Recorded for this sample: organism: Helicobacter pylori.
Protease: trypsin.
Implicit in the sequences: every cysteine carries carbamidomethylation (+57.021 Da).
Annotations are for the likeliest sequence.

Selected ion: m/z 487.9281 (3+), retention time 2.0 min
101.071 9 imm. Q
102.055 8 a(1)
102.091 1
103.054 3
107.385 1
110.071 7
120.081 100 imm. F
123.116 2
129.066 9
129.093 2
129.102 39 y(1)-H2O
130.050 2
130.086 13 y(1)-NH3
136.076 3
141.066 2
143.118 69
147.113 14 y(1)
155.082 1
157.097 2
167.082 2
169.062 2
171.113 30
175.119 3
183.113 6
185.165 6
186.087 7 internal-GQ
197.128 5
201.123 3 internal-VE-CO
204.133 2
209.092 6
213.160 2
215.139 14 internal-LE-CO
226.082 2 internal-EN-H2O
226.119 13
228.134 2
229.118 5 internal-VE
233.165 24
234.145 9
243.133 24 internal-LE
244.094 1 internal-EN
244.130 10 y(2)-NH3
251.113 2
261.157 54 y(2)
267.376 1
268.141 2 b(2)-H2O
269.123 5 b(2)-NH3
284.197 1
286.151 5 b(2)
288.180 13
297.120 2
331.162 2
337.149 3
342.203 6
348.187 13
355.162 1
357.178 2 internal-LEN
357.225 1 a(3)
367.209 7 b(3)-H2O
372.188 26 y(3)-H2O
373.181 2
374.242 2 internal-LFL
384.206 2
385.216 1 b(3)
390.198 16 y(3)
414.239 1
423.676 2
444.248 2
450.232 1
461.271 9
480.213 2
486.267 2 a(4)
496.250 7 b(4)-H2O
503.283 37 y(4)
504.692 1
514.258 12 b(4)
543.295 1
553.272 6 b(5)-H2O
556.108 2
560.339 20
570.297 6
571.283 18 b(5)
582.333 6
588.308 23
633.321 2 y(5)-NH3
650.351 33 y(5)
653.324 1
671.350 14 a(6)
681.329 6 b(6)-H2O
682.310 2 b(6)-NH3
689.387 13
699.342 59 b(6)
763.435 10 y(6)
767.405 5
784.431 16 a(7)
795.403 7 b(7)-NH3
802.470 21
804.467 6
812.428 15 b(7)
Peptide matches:
- ERVEGQLFLENK | 0.99
Elemental formula: C64H104N18O21
Monoisotopic mass: 1460.7623 Da
Share of listed intensity explained: 62%
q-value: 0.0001
Order not fixed by the main ion series: E1-R2